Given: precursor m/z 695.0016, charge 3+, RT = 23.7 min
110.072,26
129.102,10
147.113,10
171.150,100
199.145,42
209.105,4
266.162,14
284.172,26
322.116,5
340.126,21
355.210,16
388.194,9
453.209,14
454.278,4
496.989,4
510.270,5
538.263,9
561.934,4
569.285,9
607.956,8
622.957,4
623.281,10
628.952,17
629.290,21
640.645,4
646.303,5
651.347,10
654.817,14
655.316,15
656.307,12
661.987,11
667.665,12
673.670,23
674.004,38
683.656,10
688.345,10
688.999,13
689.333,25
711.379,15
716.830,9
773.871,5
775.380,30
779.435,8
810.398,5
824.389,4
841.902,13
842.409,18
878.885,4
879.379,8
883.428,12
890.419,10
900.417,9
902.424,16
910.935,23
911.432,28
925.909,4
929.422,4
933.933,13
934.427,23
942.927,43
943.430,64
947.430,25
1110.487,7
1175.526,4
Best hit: VVSDHLKENNGDSSM[Oxidation]VAHK
ID confidence: 99%
Chemical formula: C85H139N27O32S; Precursor error: +1.4 ppm; Matched intensity: 85%; Bond coverage: 13 of 18; Source protein: Protein phosphatase 1E (PPM1E, Q8WY54); Position in protein: 449-467; Species: Homo sapiens; Measured neutral mass: 2081.983 Da; Stretches of unproven order: S3-D4, G11-D12, S14-M15
Fragment matches:
| m/z | ion |
|---|---|
| 110.072 | imm(H) |
| 129.102 | y1-H2O |
| 147.113 | y1 |
| 171.150 | a2 |
| 199.145 | b2 |
| 209.105 | AH internal |
| 266.162 | y2-H2O |
| 284.172 | y2 |
| 322.116 | SDH-H2O internal |
| 340.126 | SDH internal |
| 355.210 | y3 |
| 388.194 | y7 2+ |
| 453.209 | SDHL internal |
| 454.278 | y4 |
| 510.270 | a5 |
| 538.263 | b5 |
| 628.952 | y17 3+ |
| 629.290 | y17 3+ 13C |
| 646.303 | b12-NH3 2+ |
| 651.347 | b6 |
| 654.817 | b12 2+ |
| 655.316 | b12 2+ 13C |
| 673.670 | p-CH4SO 3+ |
| 674.004 | p-CH4SO 3+ 13C |
| 688.345 | y6 |
| 688.999 | p-H2O 3+ |
| 689.333 | p-NH3 3+ |
| 711.379 | y7-CH4SO |
| 716.830 | y13 2+ |
| 775.380 | y7 |
| 779.435 | b7 |
| 841.902 | y15 2+ |
| 842.409 | y15 2+ 13C |
| 883.428 | y9-CH4SO |
| 900.417 | b17 2+ |
| 910.935 | y17-CH4SO 2+ |
| 911.432 | y17-CH4SO 2+ 13C |
| 929.422 | y9-H2O |
| 933.933 | y17-H2O 2+ |
| 934.427 | y17-NH3 2+ |
| 942.927 | y17 2+ |
| 943.430 | y17 2+ 13C |
| 947.430 | y9 |
| 1175.526 | y11 |

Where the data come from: Organism of origin: Homo sapiens. Protease: trypsin. The peptide ions were fragmented by HCD.